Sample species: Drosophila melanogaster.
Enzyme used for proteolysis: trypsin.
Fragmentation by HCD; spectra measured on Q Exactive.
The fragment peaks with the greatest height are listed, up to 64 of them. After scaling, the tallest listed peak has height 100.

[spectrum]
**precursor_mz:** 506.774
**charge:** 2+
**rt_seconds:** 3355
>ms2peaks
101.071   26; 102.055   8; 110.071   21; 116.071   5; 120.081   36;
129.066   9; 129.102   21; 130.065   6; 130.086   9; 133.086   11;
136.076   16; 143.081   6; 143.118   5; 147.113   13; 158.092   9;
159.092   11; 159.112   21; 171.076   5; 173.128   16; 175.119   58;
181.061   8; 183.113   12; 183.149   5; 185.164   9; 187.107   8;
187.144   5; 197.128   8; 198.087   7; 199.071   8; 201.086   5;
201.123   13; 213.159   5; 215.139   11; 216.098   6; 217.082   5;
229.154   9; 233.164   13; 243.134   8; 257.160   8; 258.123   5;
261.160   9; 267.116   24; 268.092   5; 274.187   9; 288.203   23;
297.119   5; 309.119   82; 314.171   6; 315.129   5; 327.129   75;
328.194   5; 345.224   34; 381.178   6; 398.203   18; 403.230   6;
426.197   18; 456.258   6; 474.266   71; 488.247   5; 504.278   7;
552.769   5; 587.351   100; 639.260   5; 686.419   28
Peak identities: 175.12 y1 | 274.19 y2 | 345.22 y3 | 474.27 y4 | 587.35 y5 | 686.42 y6 | 199.07 b2 | 327.13 b3 | 426.20 b4 | 158.09 y1-NH3 | 257.16 y2-NH3 | 328.19 y3-NH3 | 456.26 y4-H2O | 181.06 b2-H2O | 309.12 b3-H2O | 171.08 a2 | 398.20 a4 | 185.16 VI-CO internal | 198.09 SQ-H2O internal | 201.09 EA internal | 213.16 VI internal | 215.14 IE-CO internal | 216.10 SQ internal | 243.13 IE internal | 314.17 IEA internal | 101.07 immonium Q | 102.06 immonium E
Hits:
1. (pyro)-QSQVIEAVR: 99%
Modified residues: cyclisation to pyroglutamate on the N-terminus
Monoisotopic mass: 1011.5349 Da
Share of listed intensity explained: 62%
Bonds covered: 7 of 8
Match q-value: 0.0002